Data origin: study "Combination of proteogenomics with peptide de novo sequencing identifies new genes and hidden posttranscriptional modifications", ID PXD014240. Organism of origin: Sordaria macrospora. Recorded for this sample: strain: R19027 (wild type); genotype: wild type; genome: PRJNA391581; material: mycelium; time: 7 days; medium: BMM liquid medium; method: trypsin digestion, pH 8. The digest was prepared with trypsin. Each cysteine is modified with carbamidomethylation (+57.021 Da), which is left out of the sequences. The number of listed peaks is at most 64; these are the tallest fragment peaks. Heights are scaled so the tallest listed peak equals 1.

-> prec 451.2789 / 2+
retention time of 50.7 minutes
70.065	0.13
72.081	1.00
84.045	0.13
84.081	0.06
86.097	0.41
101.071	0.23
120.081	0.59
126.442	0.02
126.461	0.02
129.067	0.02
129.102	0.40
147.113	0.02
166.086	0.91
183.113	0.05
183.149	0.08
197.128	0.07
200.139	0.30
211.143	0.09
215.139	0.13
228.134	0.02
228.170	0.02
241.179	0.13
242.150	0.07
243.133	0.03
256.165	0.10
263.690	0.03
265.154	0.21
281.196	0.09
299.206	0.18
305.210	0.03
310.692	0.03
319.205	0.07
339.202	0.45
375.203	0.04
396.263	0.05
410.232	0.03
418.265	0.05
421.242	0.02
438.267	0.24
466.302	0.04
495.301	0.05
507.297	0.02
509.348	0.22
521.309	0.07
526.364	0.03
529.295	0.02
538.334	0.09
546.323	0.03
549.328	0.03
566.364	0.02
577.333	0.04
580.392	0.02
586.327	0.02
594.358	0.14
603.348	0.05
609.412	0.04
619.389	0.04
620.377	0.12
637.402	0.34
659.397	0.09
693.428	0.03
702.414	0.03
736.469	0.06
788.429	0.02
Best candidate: AKVPLQVF
Posterior probability: 0.98
Not ruled out: none
Theoretical neutral mass: 900.5433 Da
Precursor mass error: -0.0 ppm
Explained intensity: 75%
Bonds covered: 6 of 7
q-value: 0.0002
Observed mass: 900.543 Da
Order not fixed by the main ion series: A1-K2
Fragment assignments: 166.086 is y1, 265.154 is y2, 603.348 is y5, 702.414 is y6, 200.139 is b2, 299.206 is b3, 396.263 is b4, 509.348 is b5, 637.402 is b6, 319.205 is b6^2, 736.469 is b7, 375.203 is y3-H2O, 586.327 is y5-NH3, 183.113 is b2-NH3, 281.196 is b3-H2O, 619.389 is b6-H2O, 620.377 is b6-NH3, 310.692 is b6-NH3^2, 183.149 is internal PL-CO, 197.128 is internal VP, 211.143 is internal PL, 228.134 is internal QV, 228.170 is internal KV, 242.150 is internal LQ, 339.202 is internal PLQ, 70.065 is immonium P, 72.081 is immonium V, 84.045 is immonium Q-NH3, 84.081 is immonium K-NH3, 86.097 is immonium L/I, 101.071 is immonium Q, 120.081 is immonium F